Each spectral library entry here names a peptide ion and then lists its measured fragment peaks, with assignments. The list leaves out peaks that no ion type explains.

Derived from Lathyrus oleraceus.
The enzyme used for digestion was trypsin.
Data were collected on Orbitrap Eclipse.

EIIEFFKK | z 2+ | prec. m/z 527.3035
(84.0442 94)[imm E-H2O] (84.0805 193)[imm K-NH3] (86.0961 681)[imm L/I] (102.0548 67)[a1] (120.0805 245)[imm F] (129.1018 451)[y1-H2O] (130.0859 117)[y1-NH3] (147.1125 169)[y1] (215.1390 1000)[a2] (225.1234 62)[b2-H2O]
(243.1341 351)[b2] (257.1973 46)[y2-H2O] (275.2080 200)[y2] (276.1705 174)[int(FK)] (277.1194 50)[int(EF)] (338.2075 85)[b3-H2O] (340.6941 46)[y5-H2O^2] (390.2026 126)[int(IEF)] (406.2398 162)[y6^2] (422.2769 188)[y3]
(467.2515 75)[b4-H2O] (518.2982 404)[precursor-H2O^2] (569.3450 401)[y4] (680.3749 160)[y5-H2O] (698.3871 633)[y5] (811.4713 743)[y6]
Match confidence: 99%

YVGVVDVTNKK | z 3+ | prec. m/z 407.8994
(129.1020 1000)[y1-H2O] (130.0860 96)[y1-NH3] (136.0755 843)[imm Y] (147.1128 153)[y1] (157.0971 71)[int(VG)] (187.1079 65)[int(VD-CO)] (215.1027 48)[int(VD)] (235.1444 406)[a2] (243.1453 48)[int(NK)] (263.1396 51)[b2]
(314.1715 116)[int(VVD)] (320.1607 50)[b3] (389.2477 87)[y3] (402.2360 90)[y7^2] (490.2981 172)[y4] (589.3655 140)[y5] (704.3926 310)[y6] (803.4605 206)[y7]
Match confidence: 99%

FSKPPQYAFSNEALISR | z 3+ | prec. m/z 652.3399
(120.0804 768)[imm F] (136.0751 338)[imm Y] (175.1186 130)[y1] (207.1123 213)[a2] (216.1341 134)[int(SK)] (235.1077 126)[b2] (262.1506 211)[y2] (323.1716 178)[int(PPQ)] (375.2349 284)[y3] (428.2146 92)[int(NEAL)]
(486.2350 114)[int(PPQY)] (488.3194 432)[y4] (557.2735 160)[int(PPQYA)] (559.3564 691)[y5] (685.3668 309)[b6] (688.3917 521)[y6] (704.3400 119)[int(PPQYAF)] (788.3967 124)[y14-NH3^2] (796.9078 462)[y14^2] (802.4409 545)[y7]
(848.4301 151)[b7] (872.4481 144)[y8-NH3] (889.4731 1000)[y8] (901.4557 110)[b8-H2O] (919.4665 276)[b8] (1019.5166 164)[y9-NH3] (1036.5414 834)[y9] (1107.5768 253)[y10] (1270.6412 135)[y11]
Match confidence: 99%

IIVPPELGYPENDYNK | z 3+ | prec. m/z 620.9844
(129.1017 107)[y1-H2O] (136.0753 959)[imm Y] (199.1075 92)[int(PE-CO)] (199.1803 344)[a2] (227.1026 123)[int(PE)] (227.1754 220)[b2] (243.1345 73)[int(EL)] (261.1559 88)[y2] (324.1555 286)[int(PPE)] (424.2198 102)[y3]
(437.2400 140)[int(PPEL)] (440.1965 555)[y7^2] (456.1730 165)[int(PEND)] (494.2615 178)[int(PPELG)] (649.3920 116)[b6] (653.2894 173)[y5] (657.3250 163)[int(PPELGY)] (768.3542 366)[y13^2] (782.3307 156)[y6] (819.4976 341)[b8]
(862.3600 79)[y7-NH3] (879.3830 1000)[y7] (1099.4673 113)[y9] (1438.6411 88)[y12]
Match confidence: 99%